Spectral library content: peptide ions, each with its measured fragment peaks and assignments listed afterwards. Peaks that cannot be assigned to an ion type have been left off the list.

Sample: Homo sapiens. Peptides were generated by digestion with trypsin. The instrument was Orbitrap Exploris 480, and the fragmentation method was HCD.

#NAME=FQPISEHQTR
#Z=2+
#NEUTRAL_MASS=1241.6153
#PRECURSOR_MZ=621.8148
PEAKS
{120.081, 58} [immonium F]|{173.129, 8} [int(IS-CO)]|{175.119, 5} [y1]|{183.150, 17} [int(PI-CO)]|{201.123, 4} [int(IS)]|{211.144, 5} [int(PI)]|{259.108, 8} [b2-NH3]|{276.134, 18} [b2]
{379.184, 4} [y6^2+]|{435.727, 4} [y7^2+]|{484.251, 31} [y8^2+]|{539.276, 4} [y9-H2O^2+]|{539.769, 6} [y9-NH3^2+]|{541.286, 7} [y4]|{670.333, 3} [y5]|{757.359, 36} [y6]
{870.440, 9} [y7]|{950.469, 6} [y8-NH3]|{967.497, 100} [y8]
Est. probability: 99%

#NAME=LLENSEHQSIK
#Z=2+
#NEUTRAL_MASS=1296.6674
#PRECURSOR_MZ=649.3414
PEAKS
{129.103, 14} [y1-H2O]|{130.087, 13} [y1-NH3]|{147.113, 26} [y1]|{199.181, 100} [a2]|{215.140, 7} [int(LE-CO)]|{227.176, 44} [b2]|{243.134, 9} [int(LE)]|{260.197, 6} [y2]
{347.229, 10} [y3]|{356.218, 6} [b3]|{471.737, 11} [y8^2+]|{475.288, 10} [y4]|{527.252, 21} [y9-H2O^2+]|{536.257, 19} [y9^2+]|{584.287, 4} [y10-NH3^2+]|{592.800, 26} [y10^2+]
{612.347, 21} [y5]|{640.829, 7} [p-NH3^2+]|{741.389, 12} [y6]|{810.416, 6} [y7-H2O]|{823.394, 6} [b7]|{828.421, 28} [y7]|{942.465, 54} [y8]|{951.453, 6} [b8]
{1020.478, 8} [b9-H2O]|{1021.468, 5} [b9-NH3]|{1038.485, 12} [b9]|{1053.497, 21} [y9-H2O]|{1071.507, 95} [y9]|{1151.573, 4} [b10]|{1184.590, 16} [y10]
Est. probability: 99%

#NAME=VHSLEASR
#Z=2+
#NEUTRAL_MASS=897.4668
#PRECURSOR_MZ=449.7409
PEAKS
{158.093, 3} [y1-NH3]|{173.129, 5} [int(SL-CO)]|{175.120, 14} [y1]|{201.124, 4} [int(SL)]|{209.140, 10} [a2]|{225.099, 7} [int(HS)]|{237.135, 44} [b2]|{245.124, 2} [y2-NH3]
{262.150, 2} [y2]|{306.157, 3} [b3-H2O]|{324.166, 6} [b3]|{333.188, 6} [y3]|{391.202, 20} [y7-H2O^2+]|{400.207, 42} [y7^2+]|{440.734, 8} [p-H2O^2+]|{462.232, 5} [y4]
{575.315, 17} [y5]|{644.338, 8} [y6-H2O]|{662.348, 100} [y6]|{799.404, 4} [y7]
Est. probability: 99%

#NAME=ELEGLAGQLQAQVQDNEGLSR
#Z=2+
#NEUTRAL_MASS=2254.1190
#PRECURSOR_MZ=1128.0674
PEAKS
{175.119, 13} [y1]|{186.087, 6} [int(GQ)]|{187.071, 20} [int(EG)]|{215.139, 12} [a2]|{225.124, 13} [b2-H2O]|{242.150, 8} [int(QL)]|{243.134, 14} [b2]|{257.125, 10} [int(AGQ)]
{262.151, 21} [y2]|{300.156, 15} [int(LEG)]|{354.165, 8} [b3-H2O]|{370.208, 8} [int(QLQ)]|{371.191, 8} [int(EGLA)]|{411.187, 29} [b4-H2O]|{427.230, 7} [int(GQLQ)]|{429.198, 16} [b4]
{432.257, 28} [y4]|{514.287, 19} [a5]|{524.271, 22} [b5-H2O]|{542.281, 13} [b5]|{561.299, 10} [y5]|{585.324, 7} [a6]|{595.308, 19} [b6-H2O]|{613.320, 12} [b6]
{652.331, 8} [b7-H2O]|{670.344, 6} [b7]|{675.341, 41} [y6]|{780.388, 7} [b8-H2O]|{781.380, 6} [b8-NH3]|{790.368, 31} [y7]|{798.399, 17} [b8]|{893.473, 12} [b9-H2O]
{900.418, 6} [y8-H2O]|{901.404, 10} [y8-NH3]|{911.483, 10} [b9]|{918.427, 63} [y8]|{1017.495, 54} [y9]|{1092.566, 6} [b11-H2O]|{1110.576, 6} [b11]|{1145.554, 53} [y10]
{1199.567, 7} [y11-NH3]|{1216.590, 100} [y11]|{1326.638, 8} [y12-H2O]|{1327.626, 28} [y12-NH3]|{1344.650, 84} [y12]|{1440.713, 6} [y13-NH3]|{1457.733, 72} [y13]|{1568.770, 8} [y14-NH3]
{1585.791, 18} [y14]|{1625.788, 16} [y15-NH3]|{1642.813, 90} [y15]|{1696.824, 8} [y16-NH3]|{1713.851, 54} [y16]
Est. probability: 99%

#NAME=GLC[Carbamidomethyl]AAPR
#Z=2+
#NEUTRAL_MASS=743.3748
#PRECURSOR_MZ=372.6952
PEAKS
{133.044, 52} [immonium C(cam)]|{143.118, 96} [a2]|{158.093, 15} [y1-NH3]|{171.113, 14} [b2]|{175.120, 78} [y1]|{240.135, 8} [int(AAP)]|{255.146, 20} [y2-NH3]|{272.173, 16} [y2]
{287.643, 15} [y5^2+]|{303.114, 5} [int(C[Carbamidomethyl]AA)]|{331.144, 5} [b3]|{343.210, 38} [y3]|{414.247, 67} [y4]|{574.278, 100} [y5]
Est. probability: 98%